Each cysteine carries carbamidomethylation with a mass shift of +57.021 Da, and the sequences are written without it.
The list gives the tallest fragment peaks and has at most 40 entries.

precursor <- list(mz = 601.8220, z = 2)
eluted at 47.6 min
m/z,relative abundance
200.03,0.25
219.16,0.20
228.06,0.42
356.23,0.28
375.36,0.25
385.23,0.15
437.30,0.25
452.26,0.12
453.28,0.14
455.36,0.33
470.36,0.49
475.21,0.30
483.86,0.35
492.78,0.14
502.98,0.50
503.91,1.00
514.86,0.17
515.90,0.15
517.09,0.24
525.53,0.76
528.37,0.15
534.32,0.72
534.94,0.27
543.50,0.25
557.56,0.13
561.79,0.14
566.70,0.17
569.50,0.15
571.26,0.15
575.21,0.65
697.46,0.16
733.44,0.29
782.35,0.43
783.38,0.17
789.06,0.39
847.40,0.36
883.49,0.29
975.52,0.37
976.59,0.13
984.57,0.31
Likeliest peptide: NLKNPSQTTTV 99%
Molecular formula: C50H87N15O19
Theoretical neutral mass: 1201.6303 Da
Backbone bonds with an ion: 7 of 10
Species: Schizosaccharomyces pombe
Fragment annotation: y2 +TV (219.16); y7 (733.44); y8 +N (847.40); y9 +K (975.52); b2 +NL (228.06); b3 +K (356.23); b4 +N (470.36); b7 +PSQ (782.35); b8 +T (883.49); b9 +T (984.57); b9++ (492.78); b10++ +T (543.50); b4-H2O (452.26); b4-NH3 (453.28); a2 (200.03); b7 13C (783.38); y9 13C (976.59)

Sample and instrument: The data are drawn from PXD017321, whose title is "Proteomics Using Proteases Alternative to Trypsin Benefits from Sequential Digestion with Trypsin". In terms of species, the sample is from Schizosaccharomyces pombe OY26. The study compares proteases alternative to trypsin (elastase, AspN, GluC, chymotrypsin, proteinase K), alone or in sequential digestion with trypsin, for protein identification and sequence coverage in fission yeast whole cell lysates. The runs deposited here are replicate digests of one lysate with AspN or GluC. Sample details: strain: oy26; material: whole cell lysate; extract: in-gel digest with GluC. The digesting enzyme was Glu-C. Measured on LTQ Orbitrap Elite (CID). Expect fragment mass errors of up to 0.5 m/z.